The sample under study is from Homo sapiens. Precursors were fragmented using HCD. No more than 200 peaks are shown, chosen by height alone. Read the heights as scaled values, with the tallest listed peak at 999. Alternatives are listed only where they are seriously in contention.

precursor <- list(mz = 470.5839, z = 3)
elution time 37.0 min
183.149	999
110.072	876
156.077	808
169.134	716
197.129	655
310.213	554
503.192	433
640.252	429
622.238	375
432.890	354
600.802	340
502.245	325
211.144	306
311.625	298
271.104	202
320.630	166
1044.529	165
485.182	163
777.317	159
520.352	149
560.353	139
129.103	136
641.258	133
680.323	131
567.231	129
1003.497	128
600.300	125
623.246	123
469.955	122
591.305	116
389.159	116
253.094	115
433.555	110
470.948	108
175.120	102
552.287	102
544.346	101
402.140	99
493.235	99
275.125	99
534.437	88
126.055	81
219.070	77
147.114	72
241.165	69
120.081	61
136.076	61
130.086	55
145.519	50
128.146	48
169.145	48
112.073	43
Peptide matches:
#1 LPPVLLHHTMDH (confidence 0.99)
Matched intensity: 78%; Bond coverage: 10 of 11; From protein: Syntenin-2 (SDCBP2, Q9H190); Protein positions: 276-287; Taxon: Homo sapiens; Residues whose order the peaks leave open: P3-V4
Peak assignments: {"156.077": "y1 +H", "271.104": "y2 +D", "402.140": "y3 +M", "503.192": "y4 +T", "640.252": "y5 +H", "320.630": "y5++", "777.317": "y6 +H", "389.159": "y6++", "502.245": "y8++ +LL", "600.300": "y10++ +PV", "432.890": "y11+++ +P", "211.144": "b2 +LP", "520.352": "b5 +PVL", "253.094": "y2-H2O", "485.182": "y4-H2O", "622.238": "y5-H2O", "311.625": "y5-H2O++", "493.235": "y8-H2O++", "183.149": "a2", "169.134": "internal PV-CO", "197.129": "internal PV", "275.125": "internal HH", "310.213": "internal PVL", "560.353": "internal PVLLH", "110.072": "imm(H)", "623.246": "y5-H2O isotope", "641.258": "y5 isotope"}